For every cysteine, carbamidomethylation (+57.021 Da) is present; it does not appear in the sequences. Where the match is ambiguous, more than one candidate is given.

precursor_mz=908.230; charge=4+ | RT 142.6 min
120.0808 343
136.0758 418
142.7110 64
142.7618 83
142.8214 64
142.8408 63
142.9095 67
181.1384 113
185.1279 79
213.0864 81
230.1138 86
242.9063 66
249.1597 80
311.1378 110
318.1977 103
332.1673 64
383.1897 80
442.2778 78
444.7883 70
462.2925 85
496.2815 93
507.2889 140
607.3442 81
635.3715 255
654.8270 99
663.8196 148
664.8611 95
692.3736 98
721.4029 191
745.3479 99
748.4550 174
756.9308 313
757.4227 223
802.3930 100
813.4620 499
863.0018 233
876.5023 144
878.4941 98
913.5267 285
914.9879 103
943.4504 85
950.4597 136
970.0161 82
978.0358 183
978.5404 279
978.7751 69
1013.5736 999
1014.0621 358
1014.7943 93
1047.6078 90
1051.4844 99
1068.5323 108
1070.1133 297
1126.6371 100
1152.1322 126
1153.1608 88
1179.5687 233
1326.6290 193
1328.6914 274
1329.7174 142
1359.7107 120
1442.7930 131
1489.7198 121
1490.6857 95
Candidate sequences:
  K[+6.0201]DTLTEEETQFYIAETVLAIDSIHQLGFIHR[+6.0201], 99%
PTMs: a heavy SILAC label on K1 and a heavy SILAC label on R31; Chemical formula: C151[13C]12H253N41O52; Explained intensity: 57%; Backbone bonds with an ion: 16 of 30; From protein: Serine/threonine-protein kinase 38 (STK38, Q15208); Protein's organism: Homo sapiens; Order not shown by the fragments: K1-Y12, I13-A14, G27-I29
Labelled peaks:
120.0808 343 imm(F)
136.0758 418 imm(Y)
142.7110 64 ?
142.7618 83 ?
142.8214 64 ?
142.8408 63 ?
142.9095 67 ?
181.1384 113 y1
185.1279 79 int. IA
213.0864 81 ?
230.1138 86 int. TQ
242.9063 66 ?
249.1597 80 ?
311.1378 110 int. FY
318.1977 103 y2
332.1673 64 ?
383.1897 80 ?
442.2778 78 ?
444.7883 70 ?
462.2925 85 ?
496.2815 93 ?
507.2889 140 y8++
607.3442 81 y10++
635.3715 255 y5
654.8270 99 ?
663.8196 148 ?
664.8611 95 y11++
692.3736 98 ?
721.4029 191 y12++
745.3479 99 ?
748.4550 174 y6
756.9308 313 y13++
757.4227 223 ?
802.3930 100 ?
813.4620 499 y14++
863.0018 233 y15++
876.5023 144 y7
878.4941 98 ?
913.5267 285 y16++
914.9879 103 ?
943.4504 85 ?
950.4597 136 ?
970.0161 82 ?
978.0358 183 y17++
978.5404 279 y17++ 13C
978.7751 69 ?
1013.5736 999 y8
1014.0621 358 ?
1014.7943 93 ?
1047.6078 90 ?
1051.4844 99 ?
1068.5323 108 ?
1070.1133 297 y19++
1126.6371 100 y9
1152.1322 126 ?
1153.1608 88 ?
1179.5687 233 ?
1326.6290 193 ?
1328.6914 274 y11
1329.7174 142 ?
1359.7107 120 ?
1442.7930 131 ?
1489.7198 121 ?
1490.6857 95 ?

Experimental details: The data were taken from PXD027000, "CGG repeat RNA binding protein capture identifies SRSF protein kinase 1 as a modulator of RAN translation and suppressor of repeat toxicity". Biological source: Homo sapiens. Digestion enzyme: trypsin. The instrument was Orbitrap Fusion, and the fragmentation method was HCD.